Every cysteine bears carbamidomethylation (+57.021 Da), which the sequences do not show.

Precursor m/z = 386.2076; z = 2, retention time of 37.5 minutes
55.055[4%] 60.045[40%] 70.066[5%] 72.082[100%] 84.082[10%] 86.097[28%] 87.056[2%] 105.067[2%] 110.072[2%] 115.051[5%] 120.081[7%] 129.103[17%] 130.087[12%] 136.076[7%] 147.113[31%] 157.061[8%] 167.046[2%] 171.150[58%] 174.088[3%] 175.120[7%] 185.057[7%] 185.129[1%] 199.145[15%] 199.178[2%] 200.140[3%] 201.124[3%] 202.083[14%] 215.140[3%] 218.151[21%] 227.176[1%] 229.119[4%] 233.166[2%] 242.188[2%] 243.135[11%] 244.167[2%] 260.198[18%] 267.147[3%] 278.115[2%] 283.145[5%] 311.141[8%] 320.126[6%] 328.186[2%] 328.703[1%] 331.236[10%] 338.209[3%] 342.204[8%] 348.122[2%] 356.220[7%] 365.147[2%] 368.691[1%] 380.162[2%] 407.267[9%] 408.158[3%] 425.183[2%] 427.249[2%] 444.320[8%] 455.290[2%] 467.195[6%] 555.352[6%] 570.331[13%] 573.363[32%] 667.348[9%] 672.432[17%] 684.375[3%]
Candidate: SGGLGQPR
Confidence: leaning, 70%
Peak annotations: a1 = 60.045, immonium L/I = 86.097, b3 = 202.083, y5 = 570.331, y7-NH3 = 667.348, y1 = 175.120, immonium P = 70.066, y7 = 684.375, a3 = 174.088

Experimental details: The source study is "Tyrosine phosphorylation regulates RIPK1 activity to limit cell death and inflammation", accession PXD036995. This one is from Homo sapiens. Sample conditions: strain: HEK293T; material: cells; genotype: overexpression of Flag-tagged human RIPK1; treatment: anti-Flag pull-down of Flag-RIPK1; extract: anti-Flag immunoprecipitate, in-gel tryptic digest. Proteins were proteolysed with trypsin. Instrument used: Orbitrap Fusion. Fragmentation used: HCD.